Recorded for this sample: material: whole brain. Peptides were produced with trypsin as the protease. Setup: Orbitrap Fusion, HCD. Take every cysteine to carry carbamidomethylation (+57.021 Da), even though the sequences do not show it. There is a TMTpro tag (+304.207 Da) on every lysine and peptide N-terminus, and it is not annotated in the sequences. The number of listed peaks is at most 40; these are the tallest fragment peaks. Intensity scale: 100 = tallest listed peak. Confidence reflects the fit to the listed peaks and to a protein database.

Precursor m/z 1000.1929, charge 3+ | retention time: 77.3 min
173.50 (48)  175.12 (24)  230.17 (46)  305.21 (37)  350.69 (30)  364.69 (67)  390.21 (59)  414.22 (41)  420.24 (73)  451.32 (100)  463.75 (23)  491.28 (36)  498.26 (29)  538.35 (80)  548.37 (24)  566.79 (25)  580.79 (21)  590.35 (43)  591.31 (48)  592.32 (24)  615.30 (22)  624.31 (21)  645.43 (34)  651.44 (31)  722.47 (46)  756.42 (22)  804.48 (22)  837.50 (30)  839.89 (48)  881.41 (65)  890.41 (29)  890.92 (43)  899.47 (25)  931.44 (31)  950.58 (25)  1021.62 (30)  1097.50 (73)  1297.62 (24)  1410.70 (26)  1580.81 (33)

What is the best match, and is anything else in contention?
QQNSHGGFSSTQDTVVALDALSK
Posterior probability: 99%
Other possibilities: none

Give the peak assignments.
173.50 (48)[?]  175.12 (24)[?]  230.17 (46)[?]  305.21 (37)[whole tag]  350.69 (30)[?]  364.69 (67)[?]  390.21 (59)[?]  414.22 (41)[?]  420.24 (73)[?]  451.32 (100)[y1]  463.75 (23)[?]  491.28 (36)[?]  498.26 (29)[?]  538.35 (80)[y2]  548.37 (24)[?]  566.79 (25)[?]  580.79 (21)[b8^2]  590.35 (43)[?]  591.31 (48)[?]  592.32 (24)[?]  615.30 (22)[b9-H2O^2]  624.31 (21)[b9^2]  645.43 (34)[?]  651.44 (31)[y3]  722.47 (46)[y4]  756.42 (22)[?]  804.48 (22)[?]  837.50 (30)[y5]  839.89 (48)[b13^2]  881.41 (65)[b14-H2O^2]  890.41 (29)[b14^2]  890.92 (43)[b14^2+i]  899.47 (25)[b5]  931.44 (31)[b15-NH3^2]  950.58 (25)[y6]  1021.62 (30)[y7]  1097.50 (73)[?]  1297.62 (24)[?]  1410.70 (26)[?]  1580.81 (33)[?]

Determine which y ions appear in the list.
y1, y2, y3, y4, y5, y6 and y7.

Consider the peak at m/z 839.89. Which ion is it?
m/z: 839.89 | Ion: b13^2 | Description: the first 13 residues (QQNSHGGFSSTQD), charge 2+

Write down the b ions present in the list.
b5, b8, b9, b13 and b14.

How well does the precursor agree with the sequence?
The theoretical m/z is 1000.1957, which gives an error of -2.8 ppm.